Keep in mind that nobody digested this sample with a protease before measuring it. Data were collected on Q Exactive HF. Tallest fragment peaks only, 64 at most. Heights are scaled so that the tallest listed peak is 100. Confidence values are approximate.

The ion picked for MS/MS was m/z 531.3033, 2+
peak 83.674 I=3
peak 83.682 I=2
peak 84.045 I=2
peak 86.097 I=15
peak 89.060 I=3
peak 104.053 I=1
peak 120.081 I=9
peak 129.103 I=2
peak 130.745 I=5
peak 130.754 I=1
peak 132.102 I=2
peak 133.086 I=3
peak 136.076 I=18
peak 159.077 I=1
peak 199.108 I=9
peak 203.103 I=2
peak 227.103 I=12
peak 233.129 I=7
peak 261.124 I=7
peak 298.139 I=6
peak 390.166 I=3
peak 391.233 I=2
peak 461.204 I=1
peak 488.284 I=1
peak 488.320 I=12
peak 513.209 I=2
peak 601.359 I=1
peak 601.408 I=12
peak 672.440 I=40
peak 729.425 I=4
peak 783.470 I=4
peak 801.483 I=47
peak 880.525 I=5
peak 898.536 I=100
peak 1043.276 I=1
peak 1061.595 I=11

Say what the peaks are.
{"y4": 488.320, "y5 +I": 601.408, "y6 +A": 672.440, "y7 +E": 801.483, "y8 +P": 898.536, "b2 +YP": 261.124, "b3 +E": 390.166, "b4 +A": 461.204, "y7-H2O": 783.470, "y8-H2O": 880.525, "a2": 233.129, "prec": 1061.595, "int(PE-CO)": 199.108, "int(PE)": 227.103, "int(PEA)": 298.139, "immonium E-H2O": 84.045, "immonium L/I": 86.097, "immonium Y": 136.076}

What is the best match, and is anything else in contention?
YPEAITRLV
Assignment confidence: secure
Could also be: n/a

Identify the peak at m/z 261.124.
m/z: 261.124 | Ion: b2 | Description: the first 2 residues (YP), charge 1+

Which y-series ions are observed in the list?
y4, y5, y6, y7 and y8.

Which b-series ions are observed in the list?
b2, b3 and b4.

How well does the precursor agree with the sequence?
Using the theoretical m/z of 531.3031, one obtains an error of +0.3 ppm.